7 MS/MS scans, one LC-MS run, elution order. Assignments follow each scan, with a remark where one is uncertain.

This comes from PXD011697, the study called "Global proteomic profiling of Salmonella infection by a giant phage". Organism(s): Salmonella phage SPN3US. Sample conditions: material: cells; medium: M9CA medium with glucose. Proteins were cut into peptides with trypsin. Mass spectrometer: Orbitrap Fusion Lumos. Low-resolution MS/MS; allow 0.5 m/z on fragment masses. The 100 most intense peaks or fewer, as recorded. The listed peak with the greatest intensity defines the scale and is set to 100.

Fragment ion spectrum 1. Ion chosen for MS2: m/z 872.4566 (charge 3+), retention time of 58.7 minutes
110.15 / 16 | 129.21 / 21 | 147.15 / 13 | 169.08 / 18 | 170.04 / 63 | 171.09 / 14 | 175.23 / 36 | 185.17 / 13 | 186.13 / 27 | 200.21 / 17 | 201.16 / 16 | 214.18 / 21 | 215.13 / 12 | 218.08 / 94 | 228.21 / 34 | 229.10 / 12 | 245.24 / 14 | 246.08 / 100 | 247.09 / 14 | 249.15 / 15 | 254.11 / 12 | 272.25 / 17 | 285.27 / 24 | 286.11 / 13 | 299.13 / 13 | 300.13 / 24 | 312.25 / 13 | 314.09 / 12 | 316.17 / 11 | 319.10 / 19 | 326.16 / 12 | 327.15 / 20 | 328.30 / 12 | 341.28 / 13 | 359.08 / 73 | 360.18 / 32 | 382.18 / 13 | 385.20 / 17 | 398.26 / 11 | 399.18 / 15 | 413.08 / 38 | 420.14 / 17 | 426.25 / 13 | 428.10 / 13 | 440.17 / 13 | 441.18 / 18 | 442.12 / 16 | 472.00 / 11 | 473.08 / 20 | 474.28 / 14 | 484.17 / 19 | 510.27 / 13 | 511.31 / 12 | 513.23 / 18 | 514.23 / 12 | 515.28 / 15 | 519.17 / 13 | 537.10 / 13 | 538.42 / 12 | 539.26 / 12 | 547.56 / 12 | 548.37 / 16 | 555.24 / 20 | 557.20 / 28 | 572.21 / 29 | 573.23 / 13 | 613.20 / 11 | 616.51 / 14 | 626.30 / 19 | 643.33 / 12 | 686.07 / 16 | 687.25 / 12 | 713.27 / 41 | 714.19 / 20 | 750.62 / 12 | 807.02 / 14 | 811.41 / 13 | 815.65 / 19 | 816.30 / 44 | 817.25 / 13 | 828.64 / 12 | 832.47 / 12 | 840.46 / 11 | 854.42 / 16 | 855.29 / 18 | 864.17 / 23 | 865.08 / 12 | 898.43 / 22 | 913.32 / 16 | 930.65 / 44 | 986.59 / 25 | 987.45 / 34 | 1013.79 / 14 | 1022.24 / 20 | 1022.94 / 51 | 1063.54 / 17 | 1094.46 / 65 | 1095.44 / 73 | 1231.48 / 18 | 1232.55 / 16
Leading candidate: NMINVALNNGTLQHPVK(cm)GVHTGSR 0.70; or other 0.30
Assignments: 175.23 (y1), 319.10 (y3), 420.14 (y4), 557.20 (y5), 713.27 (y7), 1095.44 (y10), 548.37 (y10++), 1232.55 (y11), 816.30 (y15++), 930.65 (y17++), 987.45 (y18++), 1022.94 (y19++), 246.08 (b2), 359.08 (b3), 473.08 (b4), 572.21 (b5), 643.33 (b6), 218.08 (a2), 110.15 (imm H), 573.23 (b5 13C), 714.19 (y7 13C)

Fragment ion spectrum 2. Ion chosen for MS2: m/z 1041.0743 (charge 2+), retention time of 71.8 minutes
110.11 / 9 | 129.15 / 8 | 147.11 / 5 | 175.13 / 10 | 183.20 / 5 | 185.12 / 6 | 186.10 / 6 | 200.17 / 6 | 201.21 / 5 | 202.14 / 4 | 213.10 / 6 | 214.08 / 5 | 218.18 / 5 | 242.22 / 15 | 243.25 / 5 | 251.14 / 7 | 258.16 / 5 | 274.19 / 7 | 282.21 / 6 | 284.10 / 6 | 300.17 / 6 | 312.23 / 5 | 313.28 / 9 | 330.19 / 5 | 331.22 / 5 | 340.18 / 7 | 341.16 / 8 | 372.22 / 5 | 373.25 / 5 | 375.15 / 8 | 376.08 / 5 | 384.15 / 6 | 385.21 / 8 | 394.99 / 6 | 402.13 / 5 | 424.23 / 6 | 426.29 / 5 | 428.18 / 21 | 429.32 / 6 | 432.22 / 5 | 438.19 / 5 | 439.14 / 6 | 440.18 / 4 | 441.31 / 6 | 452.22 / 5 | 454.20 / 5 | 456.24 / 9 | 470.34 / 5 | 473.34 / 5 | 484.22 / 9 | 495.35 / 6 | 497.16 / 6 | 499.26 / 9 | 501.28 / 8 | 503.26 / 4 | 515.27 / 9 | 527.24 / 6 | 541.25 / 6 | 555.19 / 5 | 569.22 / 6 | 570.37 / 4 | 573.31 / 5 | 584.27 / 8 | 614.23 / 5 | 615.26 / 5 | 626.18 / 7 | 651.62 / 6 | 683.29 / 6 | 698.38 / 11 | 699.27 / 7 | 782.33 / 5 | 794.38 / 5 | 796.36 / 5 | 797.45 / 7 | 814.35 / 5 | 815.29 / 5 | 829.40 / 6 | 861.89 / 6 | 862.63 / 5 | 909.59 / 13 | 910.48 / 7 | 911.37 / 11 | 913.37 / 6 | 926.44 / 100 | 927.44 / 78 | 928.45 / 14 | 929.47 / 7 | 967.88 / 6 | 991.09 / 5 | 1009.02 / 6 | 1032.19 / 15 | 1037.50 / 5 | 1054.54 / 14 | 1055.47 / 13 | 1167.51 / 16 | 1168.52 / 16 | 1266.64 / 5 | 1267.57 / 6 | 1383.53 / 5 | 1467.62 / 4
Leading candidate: IQASDVSLVLQPPQQTSIR at M+1 0.99
Mods: none
Explained intensity: 31%
Bonds covered: 11 of 18
Order not shown by the fragments: I1-Q2, S4-D5, S7-L8, P13-T16, S17-I18
Assignments: 175.13 (y1), 375.15 (y3), 829.40 (y7), 926.44 (y8), 1054.54 (y9), 1167.51 (y10), 584.27 (y10++), 1266.64 (y11), 242.22 (b2), 313.28 (b3), 515.27 (b5), 614.23 (b6), 814.35 (b8), 913.37 (b9), 909.59 (y8-NH3), 1037.50 (y9-NH3), 497.16 (b5-H2O), 683.29 (b7-H2O), 796.36 (b8-H2O), 797.45 (b8-NH3), 372.22 (a4), 910.48 (y8-NH3 13C)

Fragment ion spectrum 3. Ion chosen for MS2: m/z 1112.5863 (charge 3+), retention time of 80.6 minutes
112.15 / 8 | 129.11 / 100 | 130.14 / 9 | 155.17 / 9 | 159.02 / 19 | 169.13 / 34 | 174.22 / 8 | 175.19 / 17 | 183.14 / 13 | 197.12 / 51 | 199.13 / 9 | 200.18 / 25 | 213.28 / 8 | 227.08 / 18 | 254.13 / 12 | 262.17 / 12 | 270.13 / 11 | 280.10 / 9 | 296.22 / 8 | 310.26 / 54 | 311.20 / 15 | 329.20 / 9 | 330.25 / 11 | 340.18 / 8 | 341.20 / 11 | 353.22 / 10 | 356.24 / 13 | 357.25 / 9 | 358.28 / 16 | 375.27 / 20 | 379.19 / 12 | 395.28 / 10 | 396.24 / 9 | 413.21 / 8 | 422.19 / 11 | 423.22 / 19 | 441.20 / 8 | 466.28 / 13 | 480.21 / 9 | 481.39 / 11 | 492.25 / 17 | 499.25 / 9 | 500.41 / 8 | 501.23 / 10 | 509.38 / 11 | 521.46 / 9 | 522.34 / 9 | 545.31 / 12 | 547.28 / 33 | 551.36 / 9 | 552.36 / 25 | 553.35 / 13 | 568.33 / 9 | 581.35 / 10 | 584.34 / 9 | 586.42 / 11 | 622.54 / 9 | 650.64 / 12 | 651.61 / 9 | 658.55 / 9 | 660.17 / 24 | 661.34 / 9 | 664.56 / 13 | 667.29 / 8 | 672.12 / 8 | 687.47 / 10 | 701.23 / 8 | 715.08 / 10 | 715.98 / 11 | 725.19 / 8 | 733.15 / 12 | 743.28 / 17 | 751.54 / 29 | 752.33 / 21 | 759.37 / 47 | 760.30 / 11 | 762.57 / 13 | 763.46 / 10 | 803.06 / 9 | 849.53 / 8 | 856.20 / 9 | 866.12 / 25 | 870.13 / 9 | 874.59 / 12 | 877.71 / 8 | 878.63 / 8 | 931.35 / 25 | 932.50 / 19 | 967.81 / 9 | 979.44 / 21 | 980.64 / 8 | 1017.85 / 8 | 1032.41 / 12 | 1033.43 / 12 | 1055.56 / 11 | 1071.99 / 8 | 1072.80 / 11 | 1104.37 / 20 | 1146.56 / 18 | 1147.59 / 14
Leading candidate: AKPVLLEPIMK(cam)VEVETPEENTGDVIGDLSR 0.65; or other 0.35
Assignments: 175.19 (y1), 262.17 (y2), 375.27 (y3), 547.28 (y5), 660.17 (y6), 759.37 (y7), 874.59 (y8), 931.35 (y9), 1032.41 (y10), 1146.56 (y11), 200.18 (b2), 509.38 (b5), 622.54 (b6), 183.14 (b2-NH3), 379.19 (b4-NH3), 481.39 (b9++ or a5), 751.54 (b7 or y14++), 661.34 (y6 13C), 760.30 (y7 13C), 932.50 (y9 13C), 1147.59 (y11 13C)

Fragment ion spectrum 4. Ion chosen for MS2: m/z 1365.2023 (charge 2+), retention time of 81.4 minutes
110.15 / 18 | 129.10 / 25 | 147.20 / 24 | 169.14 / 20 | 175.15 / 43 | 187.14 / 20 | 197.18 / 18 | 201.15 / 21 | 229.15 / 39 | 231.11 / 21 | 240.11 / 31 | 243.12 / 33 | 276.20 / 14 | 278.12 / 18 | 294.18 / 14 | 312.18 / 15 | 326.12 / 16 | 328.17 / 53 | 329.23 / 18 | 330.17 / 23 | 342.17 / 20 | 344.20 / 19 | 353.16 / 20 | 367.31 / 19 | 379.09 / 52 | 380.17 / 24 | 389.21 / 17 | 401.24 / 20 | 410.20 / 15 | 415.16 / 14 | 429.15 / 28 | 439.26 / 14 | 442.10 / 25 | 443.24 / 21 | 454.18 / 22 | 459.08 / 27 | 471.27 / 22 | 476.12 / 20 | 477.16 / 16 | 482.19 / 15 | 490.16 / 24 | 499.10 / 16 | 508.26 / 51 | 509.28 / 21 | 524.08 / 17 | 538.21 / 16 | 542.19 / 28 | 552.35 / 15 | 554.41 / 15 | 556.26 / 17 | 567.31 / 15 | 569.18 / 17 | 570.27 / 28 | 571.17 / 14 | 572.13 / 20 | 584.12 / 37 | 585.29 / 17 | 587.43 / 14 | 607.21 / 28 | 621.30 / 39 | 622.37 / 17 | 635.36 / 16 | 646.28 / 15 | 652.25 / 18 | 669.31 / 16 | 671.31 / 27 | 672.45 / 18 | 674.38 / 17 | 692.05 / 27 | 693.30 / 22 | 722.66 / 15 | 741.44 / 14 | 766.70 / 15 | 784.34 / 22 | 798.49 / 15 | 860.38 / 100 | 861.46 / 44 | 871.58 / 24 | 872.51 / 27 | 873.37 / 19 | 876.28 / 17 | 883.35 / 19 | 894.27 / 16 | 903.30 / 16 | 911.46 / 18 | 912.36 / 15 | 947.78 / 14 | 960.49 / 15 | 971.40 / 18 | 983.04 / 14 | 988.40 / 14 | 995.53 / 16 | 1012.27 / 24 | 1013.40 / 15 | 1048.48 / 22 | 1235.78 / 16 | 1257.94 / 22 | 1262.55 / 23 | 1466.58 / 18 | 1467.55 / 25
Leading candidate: ITPMVNQVELHPYFAQPAALETMK at M+1 0.99
Mods: none
Explained intensity: 33%
Bonds covered: 13 of 23
Order not shown by the fragments: I1-P3, M4-V5, N6-Q7, L10-H11, P12-A15, P17-A19
Assignments: 147.20 (y1), 278.12 (y2), 379.09 (y3), 508.26 (y4), 621.30 (y5), 860.38 (y8), 988.40 (y9), 1466.58 (y13), 312.18 (b3), 542.19 (b5), 784.34 (b7), 883.35 (b8), 1012.27 (b9), 1262.55 (b11), 129.10 (y1-H2O), 490.16 (y4-H2O), 971.40 (y9-NH3), 197.18 (b2-H2O), 294.18 (b3-H2O), 524.08 (b5-H2O), 995.53 (b9-NH3), 187.14 (a2), 415.16 (a4), 110.15 (imm H), 509.28 (y4 13C), 622.37 (y5 13C), 861.46 (y8 13C), 1013.40 (b9 13C)

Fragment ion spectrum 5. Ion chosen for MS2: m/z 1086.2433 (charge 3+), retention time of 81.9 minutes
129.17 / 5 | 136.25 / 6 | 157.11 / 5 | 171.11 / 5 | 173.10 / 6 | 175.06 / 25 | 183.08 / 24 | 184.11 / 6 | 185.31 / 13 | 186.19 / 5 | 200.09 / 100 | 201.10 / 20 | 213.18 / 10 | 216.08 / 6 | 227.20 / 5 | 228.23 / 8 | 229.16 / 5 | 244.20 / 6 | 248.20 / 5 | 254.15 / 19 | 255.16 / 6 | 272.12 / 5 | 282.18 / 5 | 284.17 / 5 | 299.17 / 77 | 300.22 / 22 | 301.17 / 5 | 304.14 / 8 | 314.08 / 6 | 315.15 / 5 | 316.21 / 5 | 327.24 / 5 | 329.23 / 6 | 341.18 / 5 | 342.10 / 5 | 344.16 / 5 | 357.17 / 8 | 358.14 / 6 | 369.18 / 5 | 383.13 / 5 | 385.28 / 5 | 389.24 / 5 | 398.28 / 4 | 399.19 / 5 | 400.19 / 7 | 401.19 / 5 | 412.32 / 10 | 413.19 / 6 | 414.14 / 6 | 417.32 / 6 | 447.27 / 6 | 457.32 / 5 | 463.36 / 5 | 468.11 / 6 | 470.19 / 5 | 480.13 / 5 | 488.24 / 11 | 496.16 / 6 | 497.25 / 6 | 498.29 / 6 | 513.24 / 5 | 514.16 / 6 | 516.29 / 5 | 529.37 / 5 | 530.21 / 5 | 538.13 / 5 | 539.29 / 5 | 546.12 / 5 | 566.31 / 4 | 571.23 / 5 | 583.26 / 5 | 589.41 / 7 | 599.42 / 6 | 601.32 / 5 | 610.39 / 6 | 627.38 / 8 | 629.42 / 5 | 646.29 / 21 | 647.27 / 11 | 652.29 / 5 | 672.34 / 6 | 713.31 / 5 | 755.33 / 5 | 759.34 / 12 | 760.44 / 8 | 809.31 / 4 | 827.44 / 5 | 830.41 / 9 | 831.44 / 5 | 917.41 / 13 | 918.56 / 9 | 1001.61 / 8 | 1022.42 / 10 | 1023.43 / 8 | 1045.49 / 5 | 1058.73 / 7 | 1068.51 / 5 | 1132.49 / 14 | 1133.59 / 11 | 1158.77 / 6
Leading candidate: AQVINTNSLSLLTQNNLNK(cm)SQSALGTAIER 0.65; or other 0.35
Assignments: 175.06 (y1), 304.14 (y2), 488.24 (y4), 646.29 (y6), 759.34 (y7), 830.41 (y8), 917.41 (y9), 1045.49 (y10), 1132.49 (y11), 200.09 (b2), 299.17 (b3), 412.32 (b4), 627.38 (b6), 157.11 (y1-H2O), 399.19 (y3-H2O), 400.19 (y3-NH3), 470.19 (y4-H2O), 183.08 (b2-NH3), 647.27 (y6 13C), 831.44 (y8 13C), 918.56 (y9 13C), 1133.59 (y11 13C)

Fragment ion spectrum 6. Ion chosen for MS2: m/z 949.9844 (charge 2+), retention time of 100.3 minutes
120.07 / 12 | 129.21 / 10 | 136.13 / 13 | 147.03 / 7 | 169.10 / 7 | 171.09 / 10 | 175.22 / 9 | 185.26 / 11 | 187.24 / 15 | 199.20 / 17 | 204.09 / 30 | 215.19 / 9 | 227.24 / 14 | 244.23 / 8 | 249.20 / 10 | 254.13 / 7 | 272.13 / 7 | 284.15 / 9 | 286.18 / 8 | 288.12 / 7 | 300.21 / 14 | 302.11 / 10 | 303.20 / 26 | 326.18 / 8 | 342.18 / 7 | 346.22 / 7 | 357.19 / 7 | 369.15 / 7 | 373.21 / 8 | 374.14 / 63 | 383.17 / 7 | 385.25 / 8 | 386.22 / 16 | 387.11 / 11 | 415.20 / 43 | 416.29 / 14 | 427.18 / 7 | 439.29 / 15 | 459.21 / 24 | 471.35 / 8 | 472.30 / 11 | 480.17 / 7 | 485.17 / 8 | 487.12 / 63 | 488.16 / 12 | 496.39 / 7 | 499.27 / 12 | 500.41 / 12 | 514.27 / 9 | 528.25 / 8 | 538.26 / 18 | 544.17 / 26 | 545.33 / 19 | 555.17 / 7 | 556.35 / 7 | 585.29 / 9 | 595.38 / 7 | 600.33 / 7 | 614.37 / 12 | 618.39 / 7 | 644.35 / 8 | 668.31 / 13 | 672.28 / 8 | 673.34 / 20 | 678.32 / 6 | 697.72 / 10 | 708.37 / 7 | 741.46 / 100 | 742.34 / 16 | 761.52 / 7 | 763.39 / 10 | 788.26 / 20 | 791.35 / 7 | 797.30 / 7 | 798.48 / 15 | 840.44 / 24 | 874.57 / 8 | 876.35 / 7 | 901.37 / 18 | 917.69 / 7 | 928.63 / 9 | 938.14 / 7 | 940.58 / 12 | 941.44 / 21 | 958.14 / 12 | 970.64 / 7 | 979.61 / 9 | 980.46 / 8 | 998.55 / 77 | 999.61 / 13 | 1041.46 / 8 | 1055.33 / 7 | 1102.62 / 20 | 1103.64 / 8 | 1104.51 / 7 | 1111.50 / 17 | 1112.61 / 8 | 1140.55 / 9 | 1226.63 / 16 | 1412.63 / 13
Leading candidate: C(pyrocam)MVIGEDLGTVPVEIVGK 0.70; or other 0.30
Assignments: 147.03 (y1), 204.09 (y2), 303.20 (y3), 416.29 (y4), 545.33 (y5), 644.35 (y6), 741.46 (y7), 840.44 (y8), 471.35 (y9++), 998.55 (y10), 1111.50 (y11), 1226.63 (y12), 678.32 (y13++), 1412.63 (y14), 763.39 (y15++), 374.14 (b3), 487.12 (b4), 544.17 (b5), 673.34 (b6), 788.26 (b7), 901.37 (b8), 286.18 (y3-NH3), 528.25 (y5-NH3), 1041.46 (b10-H2O), 1140.55 (b11-H2O), 346.22 (a3), 459.21 (a4), 488.16 (b4 13C), 742.34 (y7 13C), 999.61 (y10 13C), 1112.61 (y11 13C)

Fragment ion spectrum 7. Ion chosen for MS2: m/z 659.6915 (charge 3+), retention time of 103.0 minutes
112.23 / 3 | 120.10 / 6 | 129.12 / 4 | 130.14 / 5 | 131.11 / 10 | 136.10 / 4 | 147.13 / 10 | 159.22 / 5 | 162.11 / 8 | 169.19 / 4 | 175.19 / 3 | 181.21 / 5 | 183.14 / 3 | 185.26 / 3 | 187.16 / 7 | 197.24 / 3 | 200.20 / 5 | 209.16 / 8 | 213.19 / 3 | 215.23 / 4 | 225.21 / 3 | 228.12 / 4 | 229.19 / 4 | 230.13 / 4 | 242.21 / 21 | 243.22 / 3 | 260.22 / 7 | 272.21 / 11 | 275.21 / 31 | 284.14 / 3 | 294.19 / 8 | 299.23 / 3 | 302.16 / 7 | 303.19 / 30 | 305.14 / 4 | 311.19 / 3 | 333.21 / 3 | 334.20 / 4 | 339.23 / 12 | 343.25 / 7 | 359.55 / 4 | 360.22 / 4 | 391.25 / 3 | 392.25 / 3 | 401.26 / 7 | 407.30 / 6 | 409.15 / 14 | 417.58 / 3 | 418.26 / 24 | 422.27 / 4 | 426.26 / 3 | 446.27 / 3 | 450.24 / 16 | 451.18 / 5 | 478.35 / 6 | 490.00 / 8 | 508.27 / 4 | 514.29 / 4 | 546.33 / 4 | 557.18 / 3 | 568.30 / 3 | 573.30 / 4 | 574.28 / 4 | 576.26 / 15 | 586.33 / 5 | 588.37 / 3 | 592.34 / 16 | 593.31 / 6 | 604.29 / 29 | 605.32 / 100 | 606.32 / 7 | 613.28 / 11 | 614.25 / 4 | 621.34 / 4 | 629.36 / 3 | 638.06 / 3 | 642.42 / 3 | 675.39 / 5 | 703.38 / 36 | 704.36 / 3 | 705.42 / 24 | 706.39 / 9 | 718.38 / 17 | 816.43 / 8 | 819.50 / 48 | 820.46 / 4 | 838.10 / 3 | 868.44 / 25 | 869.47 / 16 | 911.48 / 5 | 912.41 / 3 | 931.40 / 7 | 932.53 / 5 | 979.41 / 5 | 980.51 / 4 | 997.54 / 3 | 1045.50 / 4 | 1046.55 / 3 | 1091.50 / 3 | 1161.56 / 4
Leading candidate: (+26)-LYDWVLDNITIPVHPR 0.90
Mods: an acetaldehyde adduct on the N-terminus
Explained intensity: 48%
Bonds covered: 14 of 15
Order not shown by the fragments: L1-Y2
Assignments: 175.19 (y1), 272.21 (y2), 409.15 (y3), 508.27 (y4), 605.32 (y5), 718.38 (y6), 819.50 (y7), 1161.56 (y10), 838.10 (y14++), 303.19 (b2), 418.26 (b3), 604.29 (b4), 703.38 (b5), 816.43 (b6), 931.40 (b7), 1045.50 (b8), 391.25 (y3-H2O), 588.37 (y5-NH3), 586.33 (b4-H2O), 275.21 (a2), 576.26 (a4), 136.10 (imm Y), 606.32 (y5 13C), 704.36 (b5 13C), 820.46 (y7 13C)